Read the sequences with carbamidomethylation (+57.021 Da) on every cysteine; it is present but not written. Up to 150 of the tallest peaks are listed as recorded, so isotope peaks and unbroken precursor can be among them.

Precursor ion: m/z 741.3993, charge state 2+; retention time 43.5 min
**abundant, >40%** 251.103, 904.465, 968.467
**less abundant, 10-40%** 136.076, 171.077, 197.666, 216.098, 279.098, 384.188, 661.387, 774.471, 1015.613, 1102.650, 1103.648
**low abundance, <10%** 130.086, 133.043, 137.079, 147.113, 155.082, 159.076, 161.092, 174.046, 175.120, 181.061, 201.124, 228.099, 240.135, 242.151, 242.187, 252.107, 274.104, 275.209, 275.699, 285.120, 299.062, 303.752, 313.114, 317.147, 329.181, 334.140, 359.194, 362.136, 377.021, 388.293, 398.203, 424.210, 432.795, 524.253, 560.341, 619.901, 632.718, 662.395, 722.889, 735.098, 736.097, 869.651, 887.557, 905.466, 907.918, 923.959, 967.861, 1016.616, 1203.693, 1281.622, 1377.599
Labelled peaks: y1-NH3 (130.086); imm(Y) (136.076); imm(Y) isotope (137.079); y1 (147.113); internal TG (159.076); internal SGA (216.098); internal GAL (242.151); internal LK (242.187); a2 (251.103); a2 isotope (252.107); internal TGD (274.104); y2 (275.209); b2 (279.098); internal TSGA (317.147); internal SGAL (329.181); b3-H2O (362.136); y3 (388.293); y5 (560.341); y6 (661.387); y6 isotope (662.395); y7 (774.471); y8 (887.557); y10 (1015.613); y10 isotope (1016.616); y11 (1102.650); y11 isotope (1103.648); y12 (1203.693)
Candidate: DYTSGALLTGDLKK
Probability: 99%
Modifications: none; Precursor mass error: +4.5 ppm; Matched intensity: 53%; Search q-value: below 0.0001; Source protein: Tryptophan--tRNA ligase, cytoplasmic (WARS1, A0A9L0R368); Species: Equus caballus; Observed mass: 1480.784 Da

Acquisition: Sample origin: Equus caballus. Sample conditions: material: dental pulp of cheek tooth; extract: guanidine hydrochloride extract. Proteolytic enzyme: trypsin. The instrument in this experiment was Q Exactive HF.